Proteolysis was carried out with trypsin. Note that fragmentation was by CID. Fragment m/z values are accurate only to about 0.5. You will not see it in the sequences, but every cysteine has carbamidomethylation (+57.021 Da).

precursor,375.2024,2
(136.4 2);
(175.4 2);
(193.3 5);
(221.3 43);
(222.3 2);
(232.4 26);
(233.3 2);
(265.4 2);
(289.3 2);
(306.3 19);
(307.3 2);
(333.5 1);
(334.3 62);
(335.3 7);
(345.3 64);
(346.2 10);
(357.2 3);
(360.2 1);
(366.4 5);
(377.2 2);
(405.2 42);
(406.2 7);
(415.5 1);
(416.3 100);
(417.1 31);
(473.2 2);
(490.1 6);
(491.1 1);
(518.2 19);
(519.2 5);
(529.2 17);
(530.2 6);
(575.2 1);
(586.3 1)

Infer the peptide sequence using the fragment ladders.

The 2+ precursor ion, m/z 375.2024, has neutral mass 748.390 Da.

We read the y series from the C-terminus, starting from water plus a proton (19.018):
y1 175.4: +156.4 = R
y2 232.4: +57.0 = G
y3 345.3: +112.9 = L/I
y4 416.3: +71.0 = A
y5 529.2: +112.9 = L/I
Remaining mass between the last y ion and MH+: 220.2 = a gap that fits G + Y (order open)

b series, reading in from the N-terminus, initial value a proton (1.007):
b2 221.3: +220.3 = a gap that fits G + Y (order open)
b3 334.3: +113.0 = L/I
b4 405.2: +70.9 = A
b5 518.2: +113.0 = L/I
From the end of the b ladder to the whole peptide (MH+, less water): 213.2 = a gap that fits G + R, or N + V (order open)

That gives [220.3]LALGR; these steps do not settle the rest. Read L as L or I.

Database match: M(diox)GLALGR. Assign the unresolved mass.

220.3: M(diox)G, 220.052 by calculation
Calculated mass 748.390 Da; observed 748.390 Da.

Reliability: 90%
Peak labels: 175.4 y1+ | 221.3 b2+ | 232.4 y2+ | 306.3 a3+ | 334.3 b3+ | 345.3 y3+ | 366.4 prec-H2O++ | 405.2 b4+ | 406.2 b4+ isotope | 416.3 y4+ | 417.1 y4+ isotope | 518.2 b5+ | 519.2 b5+ isotope | 529.2 y5+ | 530.2 y5+ isotope